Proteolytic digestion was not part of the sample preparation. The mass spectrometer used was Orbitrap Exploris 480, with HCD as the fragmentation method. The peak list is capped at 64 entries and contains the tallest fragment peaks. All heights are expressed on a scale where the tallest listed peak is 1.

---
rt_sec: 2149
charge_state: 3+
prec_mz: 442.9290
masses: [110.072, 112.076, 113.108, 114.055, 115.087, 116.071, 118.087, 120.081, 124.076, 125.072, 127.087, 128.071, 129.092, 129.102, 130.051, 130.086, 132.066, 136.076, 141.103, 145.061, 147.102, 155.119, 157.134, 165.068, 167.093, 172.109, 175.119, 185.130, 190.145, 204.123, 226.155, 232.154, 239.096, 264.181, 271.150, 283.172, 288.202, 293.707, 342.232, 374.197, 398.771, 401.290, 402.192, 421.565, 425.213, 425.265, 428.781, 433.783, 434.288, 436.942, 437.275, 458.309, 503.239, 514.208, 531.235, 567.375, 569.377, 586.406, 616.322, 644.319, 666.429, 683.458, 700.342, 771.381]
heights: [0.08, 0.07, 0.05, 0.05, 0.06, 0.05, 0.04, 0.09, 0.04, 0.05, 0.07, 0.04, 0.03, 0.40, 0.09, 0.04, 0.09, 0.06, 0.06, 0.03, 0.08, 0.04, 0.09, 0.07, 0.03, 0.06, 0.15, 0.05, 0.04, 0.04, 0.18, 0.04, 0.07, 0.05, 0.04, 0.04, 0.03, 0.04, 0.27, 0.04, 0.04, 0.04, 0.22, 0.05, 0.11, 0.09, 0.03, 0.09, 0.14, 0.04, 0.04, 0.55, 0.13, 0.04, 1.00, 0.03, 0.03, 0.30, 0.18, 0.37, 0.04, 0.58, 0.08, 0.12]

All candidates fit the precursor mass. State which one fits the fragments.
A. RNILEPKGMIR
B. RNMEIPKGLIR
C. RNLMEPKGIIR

Answer: B (RNMEIPKGLIR). Matching b and y ions: 3 for A, 13 for B and 10 for C.

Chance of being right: 99%
Interpreted peaks:
175.119: y1+ +R
288.202: y2+ +I
401.290: y3+ +L
458.309: y4+ +G
586.406: y5+ +K
293.707: y5++
683.458: y6+ +P
342.232: y6++
398.771: y7++ +I
271.150: b2+ +RN
402.192: b3+ +M
531.235: b4+ +E
644.319: b5+ +I
569.377: y5-NH3+
666.429: y6-NH3+
514.208: b4-NH3+
374.197: a3+
503.239: a4+
616.322: a5+
226.155: PK internal